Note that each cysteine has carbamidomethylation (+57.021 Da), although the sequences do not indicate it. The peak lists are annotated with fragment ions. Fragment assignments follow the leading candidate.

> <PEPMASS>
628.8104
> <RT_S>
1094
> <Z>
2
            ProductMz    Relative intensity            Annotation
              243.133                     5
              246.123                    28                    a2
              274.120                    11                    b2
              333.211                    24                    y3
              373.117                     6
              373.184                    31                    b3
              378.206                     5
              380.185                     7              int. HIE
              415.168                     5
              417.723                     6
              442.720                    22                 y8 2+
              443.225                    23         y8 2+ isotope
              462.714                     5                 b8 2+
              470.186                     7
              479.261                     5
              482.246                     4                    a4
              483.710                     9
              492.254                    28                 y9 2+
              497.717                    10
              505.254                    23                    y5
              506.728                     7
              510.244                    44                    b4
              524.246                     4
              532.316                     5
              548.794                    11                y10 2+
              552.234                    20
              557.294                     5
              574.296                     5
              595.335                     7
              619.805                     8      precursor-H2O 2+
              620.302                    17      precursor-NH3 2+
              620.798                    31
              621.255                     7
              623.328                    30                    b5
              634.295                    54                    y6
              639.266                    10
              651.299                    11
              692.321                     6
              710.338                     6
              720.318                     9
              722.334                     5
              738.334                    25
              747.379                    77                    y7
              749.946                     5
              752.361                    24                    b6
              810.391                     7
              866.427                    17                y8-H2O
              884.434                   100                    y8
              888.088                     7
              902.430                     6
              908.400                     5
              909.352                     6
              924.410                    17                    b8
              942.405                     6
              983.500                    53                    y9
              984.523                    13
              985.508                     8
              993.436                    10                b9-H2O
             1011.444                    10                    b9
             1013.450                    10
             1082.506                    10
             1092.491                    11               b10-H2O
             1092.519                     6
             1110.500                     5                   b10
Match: CLVHIEGDSVK
Match probability: 99%
Also possible: none close
Formula: C53H89N15O18S; Bonds covered: 9 of 10; Measured neutral mass: 1255.606 Da; Residues whose order the peaks leave open: G7-D8

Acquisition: Protease: trypsin. Instrument | timsTOF Pro.